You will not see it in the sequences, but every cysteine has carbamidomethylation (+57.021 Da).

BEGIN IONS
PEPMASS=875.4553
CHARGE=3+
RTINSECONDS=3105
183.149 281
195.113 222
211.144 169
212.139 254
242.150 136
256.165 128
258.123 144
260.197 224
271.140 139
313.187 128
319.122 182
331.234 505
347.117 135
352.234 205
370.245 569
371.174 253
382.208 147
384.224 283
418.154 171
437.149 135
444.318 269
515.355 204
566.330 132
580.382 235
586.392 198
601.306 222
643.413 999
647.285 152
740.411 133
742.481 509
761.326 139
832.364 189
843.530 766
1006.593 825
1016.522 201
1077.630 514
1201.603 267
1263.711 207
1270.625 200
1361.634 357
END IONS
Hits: {"KIQPICFENACWAYTVGAAIAIK": "99%"}
Mods: only the fixed ones
Chemical formula: C120H186N30O32S2
Calculated monoisotopic mass: 2623.3291 Da
Precursor error: +5.7 ppm
Matched intensity: 86%
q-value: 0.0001
Source protein: GGGtGRT protein (RIL182_01792, C7GFG3)
Position in protein: 46-68
Species: Roseburia intestinalis
Measured neutral mass: 2623.344 Da
Order taken from the database: K1-Q3, P4-I5, F7-E8, N9-A10, I22-K23
Labelled peaks: internal-PI-CO (183.15), internal-PI (211.14), internal-IQ (242.15), internal-AAI (256.17), internal-WA (258.12), y2 (260.20), internal-GAAI (313.19), internal-CW-CO (319.12), y3 (331.23), internal-CW (347.12), b3-H2O (352.23), b3 (370.25), internal-PIC (371.17), internal-ACW (418.15), internal-CFE (437.15), y4 (444.32), y5 (515.36), b5 (580.38), y6 (586.39), b10++ (601.31), y7 (643.41), internal-PICFE (647.29), b6 (740.41), y8 (742.48), internal-PICFEN (761.33), y9 (843.53), y10 (1006.59), b8 (1016.52), y11 (1077.63), b10 (1201.60), y12 (1263.71), b11 (1361.63)

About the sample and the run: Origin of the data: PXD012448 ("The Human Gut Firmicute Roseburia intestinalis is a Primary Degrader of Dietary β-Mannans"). Species of origin: Roseburia intestinalis L1-82. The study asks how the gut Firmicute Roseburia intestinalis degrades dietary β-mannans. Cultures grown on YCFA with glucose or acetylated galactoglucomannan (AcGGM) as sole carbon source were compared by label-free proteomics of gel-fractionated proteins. Sample conditions: strain: L1-82; genome: PRJNA30005; medium: YCFA with 0.5% glucose; time: mid-exponential phase. The proteins had been digested by trypsin. Acquisition details: instrument Q Exactive, fragmentation HCD.